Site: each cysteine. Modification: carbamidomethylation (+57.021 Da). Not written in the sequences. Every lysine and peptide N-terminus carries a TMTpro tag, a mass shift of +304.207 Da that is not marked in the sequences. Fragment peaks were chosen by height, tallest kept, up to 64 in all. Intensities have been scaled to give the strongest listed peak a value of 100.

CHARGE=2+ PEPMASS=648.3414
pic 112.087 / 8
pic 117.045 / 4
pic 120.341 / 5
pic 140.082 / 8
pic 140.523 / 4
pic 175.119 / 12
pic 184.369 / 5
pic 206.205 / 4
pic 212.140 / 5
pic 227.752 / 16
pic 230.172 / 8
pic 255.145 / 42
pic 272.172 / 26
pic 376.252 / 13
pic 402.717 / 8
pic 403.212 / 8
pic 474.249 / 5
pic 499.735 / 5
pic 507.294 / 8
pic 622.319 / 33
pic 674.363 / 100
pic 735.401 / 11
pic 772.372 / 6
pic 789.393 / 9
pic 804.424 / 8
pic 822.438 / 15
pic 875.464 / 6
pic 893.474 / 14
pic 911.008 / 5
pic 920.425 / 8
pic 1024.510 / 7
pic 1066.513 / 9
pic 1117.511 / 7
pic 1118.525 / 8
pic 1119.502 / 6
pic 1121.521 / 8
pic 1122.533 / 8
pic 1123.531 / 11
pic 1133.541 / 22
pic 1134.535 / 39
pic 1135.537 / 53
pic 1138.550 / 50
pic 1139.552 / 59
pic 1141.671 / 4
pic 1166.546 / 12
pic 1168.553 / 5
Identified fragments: 175.119 [y1 +R] | 272.172 [y2 +P] | 403.212 [y3 +M] | 474.249 [y4 +A] | 674.363 [y6 +IS] | 789.393 [y7 +D] | 920.425 [y8 +M] | 376.252 [b1 +A] | 507.294 [b2 +M] | 622.319 [b3 +D] | 735.401 [b4 +I] | 822.438 [b5 +S] | 893.474 [b6 +A] | 1024.510 [b7 +M] | 255.145 [y2-NH3] | 772.372 [y7-NH3] | 804.424 [b5-H2O] | 875.464 [b6-H2O] | 112.087 [immonium R-NH3]
Likeliest peptide: AMDISAMPR
Match confidence: high, 99%
Modified residues: only the fixed ones
Precursor mass error: -1.2 ppm
Bond coverage: 8 of 8
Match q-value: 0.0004
Measured neutral mass: 1294.668 Da
Residues the ladder does not order: none

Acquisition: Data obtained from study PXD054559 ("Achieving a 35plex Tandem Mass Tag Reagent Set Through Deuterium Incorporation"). The sample material stems from Homo sapiens. Sample details: material: cells. The digest was prepared with trypsin. Fragmentation | HCD.